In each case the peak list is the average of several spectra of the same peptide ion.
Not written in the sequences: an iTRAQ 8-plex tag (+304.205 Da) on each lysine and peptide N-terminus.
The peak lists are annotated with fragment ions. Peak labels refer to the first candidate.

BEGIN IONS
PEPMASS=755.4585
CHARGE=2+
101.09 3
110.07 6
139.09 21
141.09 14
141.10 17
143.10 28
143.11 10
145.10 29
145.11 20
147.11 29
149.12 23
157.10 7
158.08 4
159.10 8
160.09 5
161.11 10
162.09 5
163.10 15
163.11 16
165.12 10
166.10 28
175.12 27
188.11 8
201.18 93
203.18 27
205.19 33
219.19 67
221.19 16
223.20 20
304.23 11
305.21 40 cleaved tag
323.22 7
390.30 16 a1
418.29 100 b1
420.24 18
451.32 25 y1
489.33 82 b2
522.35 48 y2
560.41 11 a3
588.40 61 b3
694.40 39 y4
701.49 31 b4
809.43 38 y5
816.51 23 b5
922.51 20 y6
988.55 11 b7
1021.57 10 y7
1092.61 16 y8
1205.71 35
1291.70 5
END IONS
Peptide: LAVLN(+0.98)GDAK (prob. 99%)
Modified residues: deamidation on N5 | Formula: C53[13C]14H116N16[15N]2O20 | Explained intensity: 46% | Bond coverage: 7 of 8 | From protein: Large ribosomal RNA subunit accumulation protein YceD (yceD, P0AB28) | Residues: 58-66 | Order not shown by the fragments: G6-D7

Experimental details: Taxonomy: Escherichia coli. How were the ions fragmented? By HCD.